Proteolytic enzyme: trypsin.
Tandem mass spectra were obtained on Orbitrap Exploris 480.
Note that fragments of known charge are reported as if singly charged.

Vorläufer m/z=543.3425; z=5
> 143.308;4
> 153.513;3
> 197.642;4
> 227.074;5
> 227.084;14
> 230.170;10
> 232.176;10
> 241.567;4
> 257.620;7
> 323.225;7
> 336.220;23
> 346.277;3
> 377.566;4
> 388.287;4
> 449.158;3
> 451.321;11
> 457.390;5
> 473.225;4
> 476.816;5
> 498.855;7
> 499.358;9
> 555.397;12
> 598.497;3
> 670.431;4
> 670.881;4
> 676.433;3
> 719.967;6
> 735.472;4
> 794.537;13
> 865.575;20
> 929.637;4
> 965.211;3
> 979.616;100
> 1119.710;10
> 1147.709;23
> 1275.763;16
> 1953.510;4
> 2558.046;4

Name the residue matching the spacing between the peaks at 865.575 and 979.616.
Between the peaks lies a gap of 114.041, matching asparagine (N), for which the residue mass is 114.043.

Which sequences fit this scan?
(tmtpro)-GK(tmtpro)ANPAQVNDLLK(tmtpro)K(tmtpro), 99%

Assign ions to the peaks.
451.321,y1
498.855,y3++
499.358,y3++ 13C
555.397,y4++
794.537,b2
865.575,b3
979.616,b4
1119.710,a6
1147.709,b6
1275.763,b7